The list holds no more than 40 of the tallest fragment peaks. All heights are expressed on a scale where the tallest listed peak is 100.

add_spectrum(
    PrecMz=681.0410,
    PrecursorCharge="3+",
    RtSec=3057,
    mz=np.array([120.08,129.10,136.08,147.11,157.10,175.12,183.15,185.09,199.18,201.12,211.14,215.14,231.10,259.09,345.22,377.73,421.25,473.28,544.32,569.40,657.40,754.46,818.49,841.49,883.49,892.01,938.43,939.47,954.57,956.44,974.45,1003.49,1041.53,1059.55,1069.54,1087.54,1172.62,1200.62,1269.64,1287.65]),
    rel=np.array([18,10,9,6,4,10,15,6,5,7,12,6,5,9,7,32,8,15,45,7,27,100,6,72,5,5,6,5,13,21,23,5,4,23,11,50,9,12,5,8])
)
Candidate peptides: {"EEFPRDLSLISPLAQAVR": 0.99}
Mods: none; Molecular formula: C91H149N25O28; Calculated monoisotopic mass: 2040.1004 Da; Bonds covered: 11 of 17; Precursor neutral mass: 2040.101 Da
Assignments:
  120.08 F immonium
  157.10 int SP-CO
  175.12 y1
  183.15 int PL-CO
  185.09 int SP
  201.12 int LS
  211.14 int PL
  231.10 a2
  259.09 b2
  345.22 y3
  377.73 y7++
  421.25 y8++
  473.28 y4
  544.32 y5
  657.40 y6
  754.46 y7
  818.49 y15++
  841.49 y8
  892.01 y16++
  954.57 y9
  956.44 b8-H2O
  974.45 b8
  1059.55 a9
  1069.54 b9-H2O
  1087.54 b9
  1172.62 a10
  1200.62 b10
  1269.64 b11-H2O
  1287.65 b11

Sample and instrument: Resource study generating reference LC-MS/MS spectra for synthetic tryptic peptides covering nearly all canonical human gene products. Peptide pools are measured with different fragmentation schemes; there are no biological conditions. The sample: run type: standard. Frag. method: HCD. Source: synthetic peptides.